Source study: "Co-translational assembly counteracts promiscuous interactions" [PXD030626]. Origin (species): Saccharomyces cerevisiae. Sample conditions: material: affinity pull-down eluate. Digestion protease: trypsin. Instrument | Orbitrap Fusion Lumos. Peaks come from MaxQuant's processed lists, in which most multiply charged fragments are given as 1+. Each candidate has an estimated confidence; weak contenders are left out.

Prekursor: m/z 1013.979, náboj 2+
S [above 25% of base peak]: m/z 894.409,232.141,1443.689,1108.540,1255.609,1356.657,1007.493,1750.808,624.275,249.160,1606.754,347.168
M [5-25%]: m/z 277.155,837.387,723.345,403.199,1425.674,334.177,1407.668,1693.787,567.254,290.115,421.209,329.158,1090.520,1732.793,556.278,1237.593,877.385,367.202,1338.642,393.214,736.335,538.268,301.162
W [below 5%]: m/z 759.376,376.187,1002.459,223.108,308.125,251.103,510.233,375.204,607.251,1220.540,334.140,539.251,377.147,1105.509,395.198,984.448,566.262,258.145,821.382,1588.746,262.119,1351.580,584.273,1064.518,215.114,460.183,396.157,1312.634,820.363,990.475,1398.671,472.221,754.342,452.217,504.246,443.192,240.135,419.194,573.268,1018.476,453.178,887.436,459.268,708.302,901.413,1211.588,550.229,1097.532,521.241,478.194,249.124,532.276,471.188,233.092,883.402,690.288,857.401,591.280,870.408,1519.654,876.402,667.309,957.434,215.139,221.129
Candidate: YLGSYSTFTLGNVGGYN(deam)GR (very strong)
PTMs: deamidation on N17
Molecular formula: C91H131N23O30
Share of listed intensity explained: 87%
Peak identities: 215.114 [y2-NH3]; 215.139 [internal TL]; 221.129 [internal TF-CO]; 223.108 [internal SY-CO]; 232.141 [y2]; 233.092 [internal SY-H2O]; 240.135 [internal LGS-H2O]; 249.124 [internal TF]; 249.160 [a2]; 251.103 [internal SY]; 258.145 [internal LGS]; 277.155 [b2]; 290.115 [internal GSY-H2O]; 308.125 [internal GSY]; 329.158 [y3-H2O]; 334.177 [b3]; 347.168 [y3]; 393.214 [a4]; 403.199 [b4-H2O]; 421.209 [b4]; 504.246 [y10 2+]; 510.233 [y4]; 550.229 [y5-NH3]; 556.278 [a5]; 566.262 [b5-H2O]; 567.254 [y5]; 584.273 [b5]; 607.251 [y6-NH3]; 624.275 [y6]; 723.345 [y7]; 754.342 [b7-H2O]; 820.363 [y8-NH3]; 837.387 [y8]; 877.385 [y9-NH3]; 894.409 [y9]; 901.413 [b8-H2O]; 990.475 [y10-NH3]; 1002.459 [b9-H2O]; 1007.493 [y10]; 1090.520 [y11-H2O]; 1108.540 [y11]; 1237.593 [y12-H2O]; 1255.609 [y12]; 1338.642 [y13-H2O]; 1356.657 [y13]; 1425.674 [y14-H2O]; 1443.689 [y14]; 1588.746 [y15-H2O]; 1606.754 [y15]; 1693.787 [y16]; 1732.793 [y17-H2O]; 1750.808 [y17]